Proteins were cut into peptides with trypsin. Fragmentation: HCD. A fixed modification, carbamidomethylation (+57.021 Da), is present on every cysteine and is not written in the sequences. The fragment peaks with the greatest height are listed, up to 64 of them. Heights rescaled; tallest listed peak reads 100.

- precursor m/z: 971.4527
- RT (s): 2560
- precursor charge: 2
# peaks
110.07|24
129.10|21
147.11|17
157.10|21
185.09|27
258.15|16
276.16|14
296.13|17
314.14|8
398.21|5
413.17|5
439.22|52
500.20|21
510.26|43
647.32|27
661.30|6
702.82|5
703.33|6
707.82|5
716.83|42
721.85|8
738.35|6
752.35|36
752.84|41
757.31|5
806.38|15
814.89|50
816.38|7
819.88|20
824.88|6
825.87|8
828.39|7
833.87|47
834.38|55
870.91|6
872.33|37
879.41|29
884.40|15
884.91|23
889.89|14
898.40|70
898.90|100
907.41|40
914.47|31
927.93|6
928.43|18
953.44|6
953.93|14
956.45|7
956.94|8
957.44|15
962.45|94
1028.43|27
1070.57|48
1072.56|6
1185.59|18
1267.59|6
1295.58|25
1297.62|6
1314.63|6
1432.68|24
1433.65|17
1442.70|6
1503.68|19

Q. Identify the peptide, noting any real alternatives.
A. SPEGEQEDRPGLHAYEK
Probability: 0.99

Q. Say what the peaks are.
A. 110.07 -> imm. H; 129.10 -> y1-H2O; 147.11 -> y1; 157.10 -> a2; 185.09 -> b2; 258.15 -> y2-H2O; 276.16 -> y2; 296.13 -> b3-H2O; 314.14 -> b3; 439.22 -> y3; 500.20 -> b5; 510.26 -> y4; 647.32 -> y5; 707.82 -> b13-H2O^2; 716.83 -> b13^2; 721.85 -> y12^2; 752.35 -> b14^2; 752.84 -> b14^2+i; 806.38 -> y14-NH3^2; 814.89 -> y14^2; 824.88 -> b15-H2O^2; 833.87 -> b15^2; 834.38 -> b15^2+i; 870.91 -> y15-NH3^2; 872.33 -> b8; 879.41 -> y15^2; 889.89 -> b16-NH3^2; 898.40 -> b16^2; 898.90 -> b16^2+i; 914.47 -> y8; 927.93 -> y16^2; 962.45 -> prec-H2O^2; 1028.43 -> b9; 1070.57 -> y9; 1185.59 -> y10; 1267.59 -> a12; 1295.58 -> b12; 1297.62 -> y11-NH3; 1442.70 -> y12; 1503.68 -> b14

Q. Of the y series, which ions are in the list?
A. y1, y2, y3, y4, y5, y8, y9, y10, y12, y14, y15 and y16.

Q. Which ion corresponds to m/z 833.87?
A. What appears at m/z 833.87 is b15^2, namely the first 15 residues (SPEGEQEDRPGLHAY), charge 2+.

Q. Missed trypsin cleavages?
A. The peptide contains none.